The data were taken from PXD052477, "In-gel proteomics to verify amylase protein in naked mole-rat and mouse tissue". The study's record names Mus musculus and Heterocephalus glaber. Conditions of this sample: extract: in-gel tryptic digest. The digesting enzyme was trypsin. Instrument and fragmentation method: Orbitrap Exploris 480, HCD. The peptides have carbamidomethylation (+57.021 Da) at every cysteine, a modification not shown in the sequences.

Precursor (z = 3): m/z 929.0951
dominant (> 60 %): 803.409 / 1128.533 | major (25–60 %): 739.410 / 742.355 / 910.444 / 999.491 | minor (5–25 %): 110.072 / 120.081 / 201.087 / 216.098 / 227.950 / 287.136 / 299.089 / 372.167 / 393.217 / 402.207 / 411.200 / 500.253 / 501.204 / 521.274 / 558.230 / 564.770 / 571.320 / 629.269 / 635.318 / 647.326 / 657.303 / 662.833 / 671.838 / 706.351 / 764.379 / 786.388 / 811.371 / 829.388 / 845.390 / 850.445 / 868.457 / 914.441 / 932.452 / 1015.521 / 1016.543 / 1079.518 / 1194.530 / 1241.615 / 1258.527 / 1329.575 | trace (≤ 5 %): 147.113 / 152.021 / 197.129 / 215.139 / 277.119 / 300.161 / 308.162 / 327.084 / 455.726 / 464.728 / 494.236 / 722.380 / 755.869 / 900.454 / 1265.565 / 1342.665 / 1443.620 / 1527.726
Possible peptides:
* AYHEQLSVAEITSSCFE(me)PNSQM(ox)VK (0.80)
* something else (0.20)
Neutral mass: 2784.263 Da
Fragment matches:
| m/z | ion |
|---|---|
| 110.072 | imm(H) |
| 120.081 | imm(F) |
| 147.113 | y(1) |
| 197.129 | int. IT-H2O |
| 201.087 | int. AE |
| 215.139 | int. IT |
| 216.098 | int. SQ |
| 372.167 | b(3) |
| 393.217 | y(3) |
| 455.726 | b(8)-H2O 2+ |
| 464.728 | b(8) 2+ |
| 500.253 | b(9) 2+ |
| 501.204 | b(4) |
| 521.274 | y(4) |
| 558.230 | int. YHEQ |
| 564.770 | b(10) 2+ |
| 629.269 | b(5) |
| 662.833 | b(12)-H2O 2+ |
| 671.838 | b(12) 2+ |
| 706.351 | b(13)-H2O 2+ |
| 742.355 | b(6) |
| 811.371 | b(7)-H2O |
| 829.388 | b(7) |
| 910.444 | b(8)-H2O |
| 999.491 | b(9) |
| 1128.533 | b(10) |
| 1241.615 | b(11) |
| 1342.665 | b(12) |
| 1443.620 | y(12) |